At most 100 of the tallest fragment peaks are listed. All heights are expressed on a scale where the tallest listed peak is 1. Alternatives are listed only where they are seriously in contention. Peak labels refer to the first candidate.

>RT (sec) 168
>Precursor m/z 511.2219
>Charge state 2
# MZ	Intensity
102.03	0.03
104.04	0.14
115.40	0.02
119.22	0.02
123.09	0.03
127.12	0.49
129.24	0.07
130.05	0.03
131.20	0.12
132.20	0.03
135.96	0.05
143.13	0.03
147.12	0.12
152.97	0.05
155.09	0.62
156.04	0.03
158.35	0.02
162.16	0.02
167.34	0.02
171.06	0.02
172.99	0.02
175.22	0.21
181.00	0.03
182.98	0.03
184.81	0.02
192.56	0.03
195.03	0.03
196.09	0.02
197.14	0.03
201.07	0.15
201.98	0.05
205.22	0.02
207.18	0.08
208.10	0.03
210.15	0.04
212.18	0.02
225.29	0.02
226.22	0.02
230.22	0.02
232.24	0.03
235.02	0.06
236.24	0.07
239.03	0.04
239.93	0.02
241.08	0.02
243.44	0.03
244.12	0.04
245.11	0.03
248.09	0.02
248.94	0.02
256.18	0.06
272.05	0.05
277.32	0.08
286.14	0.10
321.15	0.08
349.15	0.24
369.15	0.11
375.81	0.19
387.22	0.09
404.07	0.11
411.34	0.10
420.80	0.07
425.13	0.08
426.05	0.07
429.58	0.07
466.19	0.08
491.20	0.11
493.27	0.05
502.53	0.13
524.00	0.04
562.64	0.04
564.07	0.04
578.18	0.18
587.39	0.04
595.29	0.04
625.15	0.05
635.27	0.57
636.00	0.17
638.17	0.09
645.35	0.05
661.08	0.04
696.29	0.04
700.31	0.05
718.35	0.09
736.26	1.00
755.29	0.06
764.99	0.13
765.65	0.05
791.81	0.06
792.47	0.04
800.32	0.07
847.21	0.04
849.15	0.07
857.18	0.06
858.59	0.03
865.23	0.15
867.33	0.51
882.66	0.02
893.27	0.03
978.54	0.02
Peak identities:
mz,ion
175.22,y1 +R
404.07,y4 +GGD
491.20,y5 +S
578.18,y6 +S
635.27,y7 +G
736.26,y8 +T
867.33,y9 +M
155.09,b2 +GP
286.14,b3 +M
387.22,b4 +T
718.35,y8-H2O
425.13,y9-H2O^2+
369.15,b4-H2O
127.12,a2
502.53,precursor-H2O^2+
104.04,imm M
Assignment: GPMTGSSGGDR
Confidence in the match: 0.99
Modifications: none | Chemical formula: C38H64N14O17S | Calculated mass: 1020.4295 Da | Error: -0.2 ppm | Explained intensity: 51% | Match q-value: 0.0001 | Neutral mass: 1020.429 Da

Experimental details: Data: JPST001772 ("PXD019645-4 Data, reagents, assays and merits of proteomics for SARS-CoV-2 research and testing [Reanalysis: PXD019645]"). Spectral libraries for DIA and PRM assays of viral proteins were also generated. The proteins were cleaved with trypsin. Data were collected on Orbitrap Fusion Lumos. Fragment masses are of low resolution, good to about 0.5 m/z.